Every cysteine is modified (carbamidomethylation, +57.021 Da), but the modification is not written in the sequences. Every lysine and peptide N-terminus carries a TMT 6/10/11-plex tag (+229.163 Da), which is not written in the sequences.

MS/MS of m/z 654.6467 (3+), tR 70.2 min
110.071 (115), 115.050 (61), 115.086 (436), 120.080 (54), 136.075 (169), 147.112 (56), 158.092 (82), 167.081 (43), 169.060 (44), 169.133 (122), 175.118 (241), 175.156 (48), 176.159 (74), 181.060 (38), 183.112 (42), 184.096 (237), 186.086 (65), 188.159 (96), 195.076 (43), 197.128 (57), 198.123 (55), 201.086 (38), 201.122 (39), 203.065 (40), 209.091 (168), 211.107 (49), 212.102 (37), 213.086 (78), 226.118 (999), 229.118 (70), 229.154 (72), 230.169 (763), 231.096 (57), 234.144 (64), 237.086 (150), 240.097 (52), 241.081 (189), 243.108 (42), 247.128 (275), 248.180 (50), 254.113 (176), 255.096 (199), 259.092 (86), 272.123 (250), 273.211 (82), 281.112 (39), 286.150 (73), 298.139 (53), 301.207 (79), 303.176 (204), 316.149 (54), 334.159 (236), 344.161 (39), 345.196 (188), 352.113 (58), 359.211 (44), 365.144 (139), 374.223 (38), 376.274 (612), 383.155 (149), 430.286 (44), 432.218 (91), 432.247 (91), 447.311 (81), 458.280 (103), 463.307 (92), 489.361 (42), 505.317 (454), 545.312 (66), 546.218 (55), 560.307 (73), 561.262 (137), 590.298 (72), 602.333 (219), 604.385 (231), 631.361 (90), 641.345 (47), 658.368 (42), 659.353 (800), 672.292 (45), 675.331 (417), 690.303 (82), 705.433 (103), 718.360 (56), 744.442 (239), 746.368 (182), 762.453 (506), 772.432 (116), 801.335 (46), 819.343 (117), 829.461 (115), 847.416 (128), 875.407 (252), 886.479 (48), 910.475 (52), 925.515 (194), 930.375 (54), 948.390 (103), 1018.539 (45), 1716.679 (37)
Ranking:
* DLSGGLGGQEEEEEQR, probability 99%
PTMs: only the fixed ones
Molecular formula: C76[13C]4H129N22[15N]O34
Monoisotopic mass: 1960.9177 Da
Backbone bonds with an ion: 15 of 15
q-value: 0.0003
Protein: INO80 complex subunit B (INO80B, Q9C086)
Position in protein: 136-151
Neutral mass: 1960.918 Da
Order not shown by the fragments: none
Annotated peaks: y1 = 175.118, y2 = 303.176, y3 = 432.218, y4 = 561.262, y5 = 690.303, y6 = 819.343, y7 = 948.390, b1 = 345.196, b2 = 458.280, b3 = 545.312, b4 = 602.333, b5 = 659.353, b6 = 772.432, b7 = 829.461, b8 = 886.479, y1-17 = 158.092, y2-17 = 286.150, y5-18 = 672.292, y6-18 = 801.335, y7-18 = 930.375, b5-18 = 641.345, a2 = 430.286, a5 = 631.361, a6 = 744.442, GGQ internal = 243.108, whole tag = 230.169

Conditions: Derived from Homo sapiens. Experimental condition: strain: KKU-100; material: biliary tract cancer cells; extract: whole proteome. Enzyme used for proteolysis: trypsin. The peptides were measured on Q Exactive.